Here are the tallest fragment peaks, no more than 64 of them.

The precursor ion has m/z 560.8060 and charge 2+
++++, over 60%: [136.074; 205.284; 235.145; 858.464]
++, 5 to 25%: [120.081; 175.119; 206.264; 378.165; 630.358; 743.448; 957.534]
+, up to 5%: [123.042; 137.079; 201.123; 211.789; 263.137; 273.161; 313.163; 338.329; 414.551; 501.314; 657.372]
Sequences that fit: {"YVDIENLVR": "99%"}
PTMs: none | Chemical formula: C50H81N13O16 | Calculated monoisotopic mass: 1119.5924 Da | Backbone bonds with an ion: 6 of 8 | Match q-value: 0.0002 | Species: Pyrococcus furiosus | Precursor neutral mass: 1119.597 Da | Residues the ladder does not order: N6-V8
Peak labels:
- 136.07: immonium Y
- 137.08: immonium Y 13C
- 175.12: y1
- 235.15: a2
- 263.14: b2
- 378.17: b3
- 501.31: y4
- 630.36: y5
- 743.45: y6
- 858.46: y7
- 957.53: y8

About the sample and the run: The sample originates from Pyrococcus furiosus. The proteins were cleaved with trypsin. The instrument in this experiment was Q Exactive HF.